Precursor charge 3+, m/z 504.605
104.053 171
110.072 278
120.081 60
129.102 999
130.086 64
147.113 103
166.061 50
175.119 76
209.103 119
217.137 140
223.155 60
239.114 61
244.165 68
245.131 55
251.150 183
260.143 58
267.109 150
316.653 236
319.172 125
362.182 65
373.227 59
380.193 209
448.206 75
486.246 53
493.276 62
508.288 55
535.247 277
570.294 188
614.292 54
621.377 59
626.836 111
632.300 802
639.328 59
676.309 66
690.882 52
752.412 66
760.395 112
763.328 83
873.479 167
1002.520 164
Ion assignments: y1 +R 175.119; y3 +GS 319.172; y5 +SE 535.247; y6 +P 632.300; y6^2 316.653; y7 +K 760.395; y8 +L 873.479; y9 +E 1002.520; y10^2 +H 570.294; y11^2 +L 626.836; y12^2 +K 690.882; b2 +MK 260.143; b3 +L 373.227; b5 +HE 639.328; b6 +L 752.412; y6-H2O 614.292; int LH-CO 223.155; int HE-CO 239.114; int LH 251.150; int HE 267.109; int LHE-H2O 362.182; int LHE 380.193; int LHEL 493.276; int KLHE 508.288; M immonium 104.053; H immonium 110.072
Top hit: MKLHELKPSEGSR (confidence 99%)
PTMs: none; Chemical formula: C64H110N20O20S; Theoretical neutral mass: 1510.7926 Da; Intensity explained: 66%; Species: Bacillus amyloliquefaciens; Order taken from the database: S9-E10, G11-S12

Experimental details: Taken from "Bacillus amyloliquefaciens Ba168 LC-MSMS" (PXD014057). The sample material stems from Bacillus amyloliquefaciens. Experimental condition: strain: Ba168 (CGMCC 6462); material: culture supernatant proteins; medium: inorganic nitrogen medium (glucose, ammonium sulfate); time: 72 h; extract: ammonium sulfate precipitate, tryptic digest. The digestion used trypsin. Instrument used: Q Exactive.